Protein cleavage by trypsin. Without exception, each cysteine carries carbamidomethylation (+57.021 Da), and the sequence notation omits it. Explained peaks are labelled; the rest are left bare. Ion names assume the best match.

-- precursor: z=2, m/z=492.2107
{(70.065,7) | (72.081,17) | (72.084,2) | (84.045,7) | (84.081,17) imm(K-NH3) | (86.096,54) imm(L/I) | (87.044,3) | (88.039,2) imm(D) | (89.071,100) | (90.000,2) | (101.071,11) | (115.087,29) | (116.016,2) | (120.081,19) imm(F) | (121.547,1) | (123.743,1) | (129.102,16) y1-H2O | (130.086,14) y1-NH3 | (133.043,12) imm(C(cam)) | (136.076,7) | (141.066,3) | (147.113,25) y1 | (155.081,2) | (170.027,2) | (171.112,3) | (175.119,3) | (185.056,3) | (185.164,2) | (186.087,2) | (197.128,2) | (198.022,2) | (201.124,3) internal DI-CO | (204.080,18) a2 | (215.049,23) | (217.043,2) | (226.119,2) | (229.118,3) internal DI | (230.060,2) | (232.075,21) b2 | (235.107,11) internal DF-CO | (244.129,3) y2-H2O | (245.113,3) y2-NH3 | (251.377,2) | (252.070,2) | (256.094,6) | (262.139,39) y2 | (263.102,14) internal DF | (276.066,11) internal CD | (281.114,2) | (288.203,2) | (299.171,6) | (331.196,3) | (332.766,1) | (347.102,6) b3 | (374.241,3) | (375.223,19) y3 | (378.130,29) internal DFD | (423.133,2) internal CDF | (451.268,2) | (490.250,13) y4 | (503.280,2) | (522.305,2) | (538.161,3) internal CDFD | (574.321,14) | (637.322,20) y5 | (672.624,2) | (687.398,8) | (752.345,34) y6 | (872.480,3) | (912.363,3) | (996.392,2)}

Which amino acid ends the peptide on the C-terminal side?
Lysine [K].

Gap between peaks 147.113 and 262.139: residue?
Gap 115.026: aspartate (D), residue mass 115.027.

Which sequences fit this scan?
ACDFDIDK 0.99

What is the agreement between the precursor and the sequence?
Compared with the calculated m/z (492.2106), the error amounts to +0.3 ppm.

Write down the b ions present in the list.
b2 and b3.

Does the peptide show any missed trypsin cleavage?
The peptide contains none.

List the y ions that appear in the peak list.
y1, y2, y3, y4, y5 and y6.